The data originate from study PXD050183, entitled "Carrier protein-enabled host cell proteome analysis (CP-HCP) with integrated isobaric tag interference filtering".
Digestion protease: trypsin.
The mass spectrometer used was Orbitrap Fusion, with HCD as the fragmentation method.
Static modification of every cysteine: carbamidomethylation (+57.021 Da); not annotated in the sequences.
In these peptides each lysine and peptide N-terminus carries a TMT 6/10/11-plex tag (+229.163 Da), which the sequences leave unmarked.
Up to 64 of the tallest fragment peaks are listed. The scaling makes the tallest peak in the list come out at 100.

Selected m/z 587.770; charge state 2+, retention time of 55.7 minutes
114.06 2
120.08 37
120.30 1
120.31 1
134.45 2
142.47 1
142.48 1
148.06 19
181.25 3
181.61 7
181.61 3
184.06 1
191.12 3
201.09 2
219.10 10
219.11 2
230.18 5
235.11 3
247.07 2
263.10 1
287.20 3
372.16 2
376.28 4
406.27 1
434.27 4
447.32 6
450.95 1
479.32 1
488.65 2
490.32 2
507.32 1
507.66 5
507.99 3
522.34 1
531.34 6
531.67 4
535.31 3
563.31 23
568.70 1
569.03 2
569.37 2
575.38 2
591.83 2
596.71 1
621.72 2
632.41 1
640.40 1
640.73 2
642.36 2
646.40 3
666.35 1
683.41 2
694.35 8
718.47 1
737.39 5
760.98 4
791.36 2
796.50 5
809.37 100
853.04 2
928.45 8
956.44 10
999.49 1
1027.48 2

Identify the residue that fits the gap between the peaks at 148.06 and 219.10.
Spacing 71.04 -> alanine (A), residue mass 71.04.

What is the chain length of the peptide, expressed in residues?
8 residues in total.

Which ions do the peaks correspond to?
y1 = 148.06, y2 = 219.10, b1 = 287.20, b2 = 434.27, b3 = 563.31, b4 = 694.35, b5 = 809.37, b6 = 956.44, b7 = 1027.48, y2-H2O = 201.09, b5-H2O = 791.36, a2 = 406.27, a3 = 535.31, a4 = 666.35, a6 = 928.45, a7 = 999.49, int(FA-CO) = 191.12, int(FA) = 219.11, int(DF-CO) = 235.11, int(MD) = 247.07, int(DF) = 263.10, imm(F) = 120.08

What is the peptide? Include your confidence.
GFEMDFAE, probability 99%

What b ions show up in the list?
b1, b2, b3, b4, b5, b6 and b7.